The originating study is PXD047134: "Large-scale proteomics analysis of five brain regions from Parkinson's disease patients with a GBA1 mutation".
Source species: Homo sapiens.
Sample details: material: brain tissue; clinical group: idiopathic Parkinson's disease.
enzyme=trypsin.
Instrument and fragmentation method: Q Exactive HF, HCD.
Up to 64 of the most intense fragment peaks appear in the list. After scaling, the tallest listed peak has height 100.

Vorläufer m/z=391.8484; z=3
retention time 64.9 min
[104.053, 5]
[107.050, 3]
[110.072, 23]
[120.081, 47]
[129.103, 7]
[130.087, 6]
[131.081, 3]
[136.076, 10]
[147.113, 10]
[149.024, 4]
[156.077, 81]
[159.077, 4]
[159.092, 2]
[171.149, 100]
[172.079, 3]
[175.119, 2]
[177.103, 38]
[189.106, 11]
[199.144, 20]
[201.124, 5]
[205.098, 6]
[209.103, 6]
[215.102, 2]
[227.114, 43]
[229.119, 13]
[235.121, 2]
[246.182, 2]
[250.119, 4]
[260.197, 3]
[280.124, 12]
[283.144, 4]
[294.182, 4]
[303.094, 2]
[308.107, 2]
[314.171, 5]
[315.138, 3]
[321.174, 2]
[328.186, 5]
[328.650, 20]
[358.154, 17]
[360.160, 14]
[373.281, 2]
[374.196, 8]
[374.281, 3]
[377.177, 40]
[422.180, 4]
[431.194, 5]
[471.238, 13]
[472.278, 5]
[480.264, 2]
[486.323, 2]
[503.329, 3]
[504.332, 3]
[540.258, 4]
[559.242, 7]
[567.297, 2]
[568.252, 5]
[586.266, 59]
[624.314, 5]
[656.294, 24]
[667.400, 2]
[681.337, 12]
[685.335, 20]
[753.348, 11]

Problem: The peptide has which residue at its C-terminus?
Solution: Arginine, i.e. R.

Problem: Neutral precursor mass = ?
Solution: First m/z − 1.00728, then × 3: 1172.523 Da.

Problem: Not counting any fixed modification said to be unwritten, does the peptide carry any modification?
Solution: Yes, the peptide is modified: carbamidomethylation on C2 and carbamidomethylation on C7.

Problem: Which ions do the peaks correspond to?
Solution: 110.072 is immonium H | 120.081 is immonium F | 175.119 is y1 | 280.124 is y4^2+ | 308.107 is b2 | 328.650 is y5^2+ | 377.177 is y6^2+ | 422.180 is y3 | 559.242 is y4 | 656.294 is y5 | 753.348 is y6

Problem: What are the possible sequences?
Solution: FC[Carbamidomethyl]LPPHC[Carbamidomethyl]SR
Match probability: 0.99

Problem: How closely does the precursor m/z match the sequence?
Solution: The mass error is +1.2 ppm, as the calculated m/z is 391.8479.